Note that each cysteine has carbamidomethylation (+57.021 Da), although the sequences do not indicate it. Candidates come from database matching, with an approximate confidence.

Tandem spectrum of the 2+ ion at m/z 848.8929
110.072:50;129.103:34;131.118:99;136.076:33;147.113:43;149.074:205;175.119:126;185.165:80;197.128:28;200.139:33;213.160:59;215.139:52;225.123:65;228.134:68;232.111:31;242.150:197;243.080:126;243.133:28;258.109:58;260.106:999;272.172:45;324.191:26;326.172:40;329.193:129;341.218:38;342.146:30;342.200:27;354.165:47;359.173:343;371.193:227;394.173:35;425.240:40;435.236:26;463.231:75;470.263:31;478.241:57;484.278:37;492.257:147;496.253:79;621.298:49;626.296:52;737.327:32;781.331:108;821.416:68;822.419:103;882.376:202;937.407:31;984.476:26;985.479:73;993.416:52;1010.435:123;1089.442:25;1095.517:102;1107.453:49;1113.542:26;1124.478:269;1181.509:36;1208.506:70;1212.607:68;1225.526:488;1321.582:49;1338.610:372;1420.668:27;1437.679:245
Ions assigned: 175.119 y1 +R, 272.172 y2 +P, 329.193 y3 +G, 492.257 y4 +Y, 621.298 y5 +E, 781.331 y6 +C, 882.376 y7 +T, 1010.435 y8 +Q, 1124.478 y9 +N, 1225.526 y10 +T, 1338.610 y11 +L, 1437.679 y12 +V, 260.106 b2 +MQ, 359.173 b3 +V, 993.416 y8-NH3, 1107.453 y9-NH3, 1208.506 y10-NH3, 1321.582 y11-NH3, 243.080 b2-NH3, 342.146 b3-NH3, 232.111 a2, 185.165 VL-CO internal, 197.128 LT-H2O internal, 200.139 QV-CO internal, 213.160 VL internal, 215.139 LT internal, 228.134 QV internal, 341.218 QVL internal, 136.076 imm(Y)
Putative IDs:
1) MQVLTNQTCEYGPR | 0.99
Explained intensity: 67%; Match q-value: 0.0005; Neutral mass: 1695.771 Da; Residues the ladder does not order: M1-Q2

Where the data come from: Species listed for the study: Spodoptera frugiperda and Trichoplusia ni. Sample conditions: strain: Sf21; material: cells; extract: tryptic peptides, high pH reversed-phase prefractionated; method: MaxQuant Andromeda peak list, HCD FTMS. The sample was digested using trypsin. The software merged each recognised isotope cluster into one peak at charge 1.